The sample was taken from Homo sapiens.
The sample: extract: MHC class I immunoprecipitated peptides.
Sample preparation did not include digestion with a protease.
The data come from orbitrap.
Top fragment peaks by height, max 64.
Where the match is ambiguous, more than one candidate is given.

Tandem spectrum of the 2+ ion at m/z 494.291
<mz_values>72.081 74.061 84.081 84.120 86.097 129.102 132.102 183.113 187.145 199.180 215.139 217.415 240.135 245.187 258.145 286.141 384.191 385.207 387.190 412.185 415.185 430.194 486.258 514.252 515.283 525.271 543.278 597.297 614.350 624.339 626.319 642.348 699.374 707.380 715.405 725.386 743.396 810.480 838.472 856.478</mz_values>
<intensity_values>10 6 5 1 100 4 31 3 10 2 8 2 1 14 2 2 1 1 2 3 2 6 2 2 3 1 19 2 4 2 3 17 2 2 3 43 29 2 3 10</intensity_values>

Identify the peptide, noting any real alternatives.
KEGDIVTLI (prob. 0.99)

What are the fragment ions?
72.081 [V immonium], 74.061 [T immonium], 84.081 [K-NH3 immonium], 86.097 [L/I immonium], 132.102 [y1], 187.145 [int TL-CO], 215.139 [int TL], 240.135 [b2-H2O], 245.187 [y2], 258.145 [b2], 286.141 [int GDI], 385.207 [int GDIV], 412.185 [b4-H2O], 415.185 [int EGDI], 430.194 [b4], 515.283 [a5], 525.271 [b5-H2O], 543.278 [b5], 614.350 [a6], 624.339 [b6-H2O], 642.348 [b6], 715.405 [a7], 725.386 [b7-H2O], 743.396 [b7], 838.472 [b8-H2O], 856.478 [b8]